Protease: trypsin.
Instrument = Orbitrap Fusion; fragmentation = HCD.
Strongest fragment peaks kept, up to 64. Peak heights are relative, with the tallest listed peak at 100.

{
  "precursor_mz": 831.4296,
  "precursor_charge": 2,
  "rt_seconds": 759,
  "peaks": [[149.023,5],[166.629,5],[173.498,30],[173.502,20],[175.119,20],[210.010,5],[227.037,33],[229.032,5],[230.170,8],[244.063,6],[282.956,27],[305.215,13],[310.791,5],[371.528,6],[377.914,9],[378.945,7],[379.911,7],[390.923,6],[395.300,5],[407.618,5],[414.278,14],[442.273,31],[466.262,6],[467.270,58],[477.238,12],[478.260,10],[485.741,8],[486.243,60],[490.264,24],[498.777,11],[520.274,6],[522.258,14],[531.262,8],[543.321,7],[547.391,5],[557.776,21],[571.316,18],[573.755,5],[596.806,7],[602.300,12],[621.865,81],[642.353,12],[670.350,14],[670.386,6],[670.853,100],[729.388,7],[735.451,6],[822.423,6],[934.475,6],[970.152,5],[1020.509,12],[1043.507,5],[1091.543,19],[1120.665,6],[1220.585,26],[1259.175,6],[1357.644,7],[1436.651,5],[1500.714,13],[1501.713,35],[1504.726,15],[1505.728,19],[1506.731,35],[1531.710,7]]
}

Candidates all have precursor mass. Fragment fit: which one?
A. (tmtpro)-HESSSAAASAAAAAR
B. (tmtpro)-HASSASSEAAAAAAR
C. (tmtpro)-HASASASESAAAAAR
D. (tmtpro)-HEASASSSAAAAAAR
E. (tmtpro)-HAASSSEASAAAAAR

(tmtpro)-HEASASSSAAAAAAR, choice D.

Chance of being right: 0.99
Identified fragments: y1 at 175.119, whole tag at 305.215, a1 at 414.278, b1 at 442.273, b8-H2O^2 at 522.258, b8^2 at 531.262, a2 at 543.321, b9-H2O^2 at 557.776, b2 at 571.316, b10^2 at 602.300, b3 at 642.353, b4 at 729.388, p-H2O^2 at 822.423, y12 at 1020.509, b8-H2O at 1043.507, y13 at 1091.543, y14 at 1220.585